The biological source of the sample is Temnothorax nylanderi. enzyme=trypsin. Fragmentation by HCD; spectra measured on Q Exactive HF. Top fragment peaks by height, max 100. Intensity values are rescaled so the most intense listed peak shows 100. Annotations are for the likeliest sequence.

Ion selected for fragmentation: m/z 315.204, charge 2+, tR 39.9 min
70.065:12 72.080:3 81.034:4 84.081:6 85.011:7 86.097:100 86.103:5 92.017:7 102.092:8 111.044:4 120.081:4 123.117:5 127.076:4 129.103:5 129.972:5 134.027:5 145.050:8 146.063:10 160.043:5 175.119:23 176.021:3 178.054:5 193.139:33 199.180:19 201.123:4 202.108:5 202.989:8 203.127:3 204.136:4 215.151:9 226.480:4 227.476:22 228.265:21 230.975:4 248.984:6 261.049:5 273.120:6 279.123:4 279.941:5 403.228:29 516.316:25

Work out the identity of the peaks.
K-NH3 immonium at 84.081, L/I immonium at 86.097, y1-H2O at 129.103, a2 at 199.180, y2 at 204.136, y5 at 403.228, y6 at 516.316

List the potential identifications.
IIAAGGK
Estimated confidence: fairly confident
Close rivals: none

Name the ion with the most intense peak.
m/z 86.097 = L/I immonium; the immonium ion of leucine or isoleucine.

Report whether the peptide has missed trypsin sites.
None present.

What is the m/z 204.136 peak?
The identity of the m/z 204.136 peak is y2: the last 2 residues (GK), charge 1+.

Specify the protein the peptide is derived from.
Golgin IMH1-like (LOC112458135, A0A6J1Q578, Temnothorax curvispinosus), residues 128 to 134; number of other genes with the same peptide: 1.